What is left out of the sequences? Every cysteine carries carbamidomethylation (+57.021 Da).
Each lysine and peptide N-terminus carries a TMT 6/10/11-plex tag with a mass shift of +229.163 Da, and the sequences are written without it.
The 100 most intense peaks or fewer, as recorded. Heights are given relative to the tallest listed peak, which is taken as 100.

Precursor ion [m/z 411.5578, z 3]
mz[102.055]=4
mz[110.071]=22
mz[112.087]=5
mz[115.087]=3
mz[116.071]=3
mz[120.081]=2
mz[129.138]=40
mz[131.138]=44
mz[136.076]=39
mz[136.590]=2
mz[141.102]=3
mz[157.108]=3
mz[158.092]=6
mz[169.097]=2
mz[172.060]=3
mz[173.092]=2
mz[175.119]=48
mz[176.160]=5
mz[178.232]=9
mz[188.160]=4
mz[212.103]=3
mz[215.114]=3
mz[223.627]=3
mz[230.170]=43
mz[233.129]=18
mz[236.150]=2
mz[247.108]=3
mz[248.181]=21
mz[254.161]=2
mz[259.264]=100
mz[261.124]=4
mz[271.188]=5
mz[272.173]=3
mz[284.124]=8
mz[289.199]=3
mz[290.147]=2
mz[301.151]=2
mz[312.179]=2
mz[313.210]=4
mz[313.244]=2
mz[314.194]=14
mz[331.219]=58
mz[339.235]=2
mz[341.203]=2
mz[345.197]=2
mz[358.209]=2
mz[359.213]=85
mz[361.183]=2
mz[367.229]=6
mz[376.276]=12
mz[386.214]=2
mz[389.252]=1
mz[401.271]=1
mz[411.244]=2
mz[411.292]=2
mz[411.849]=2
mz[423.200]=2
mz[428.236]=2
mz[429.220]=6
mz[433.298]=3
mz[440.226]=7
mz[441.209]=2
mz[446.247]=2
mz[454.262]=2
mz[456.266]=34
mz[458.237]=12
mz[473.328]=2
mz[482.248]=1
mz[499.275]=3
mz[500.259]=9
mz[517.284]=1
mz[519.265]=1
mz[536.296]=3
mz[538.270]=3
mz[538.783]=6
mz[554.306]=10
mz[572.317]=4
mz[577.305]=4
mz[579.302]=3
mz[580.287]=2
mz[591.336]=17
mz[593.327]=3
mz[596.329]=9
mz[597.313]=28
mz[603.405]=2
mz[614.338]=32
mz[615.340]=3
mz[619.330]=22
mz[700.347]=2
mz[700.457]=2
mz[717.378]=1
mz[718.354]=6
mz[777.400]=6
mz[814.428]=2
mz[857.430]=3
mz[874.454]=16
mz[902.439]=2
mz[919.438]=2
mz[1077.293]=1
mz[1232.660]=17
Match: EPYPADRR
Confidence: firm, 99%
Mods: only the fixed ones; Precursor mass error: +0.3 ppm; Source protein: L-Lysine--8-amino-7-oxononanoate transaminase (bioK, P53555); Species: Bacillus subtilis
Marked peaks:
y(1) 175.119
y(2) 331.219
y(3) 446.247
y(3)²⁺ 223.627
y(4) 517.284
y(5) 614.338
y(6) 777.400
y(7) 874.454
b(1) 359.213
b(2) 456.266
b(3) 619.330
b(6) 902.439
y(1)-H2O 157.108
y(1)-NH3 158.092
y(2)-H2O 313.210
y(2)-NH3 314.194
y(3)-H2O 428.236
y(3)-NH3 429.220
y(3)-NH3²⁺ 215.114
y(4)-H2O 499.275
y(4)-NH3 500.259
y(5)-H2O 596.329
y(5)-NH3 597.313
y(7)-NH3 857.430
a(3) 591.336
parent 1232.660
int. PA-CO 141.102
int. PA 169.097
int. PY-CO 233.129
int. PY 261.124
int. PAD 284.124
int. PADR 440.226
imm(E) 102.055
imm(R-NH3) 112.087
imm(Y) 136.076
cleaved tag 230.170
reporter ion 129.138
reporter ion 131.138
y(5)+i 615.340

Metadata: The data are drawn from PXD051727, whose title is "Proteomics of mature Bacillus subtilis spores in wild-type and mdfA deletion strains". The specimen is from Bacillus subtilis PY79. The sample: strain: PY79; material: mature spores; extract: high pH reversed-phase peptide fraction; fraction: 2. Cleavage enzyme: trypsin. The mass spectrometer used for acquisition was Orbitrap Fusion.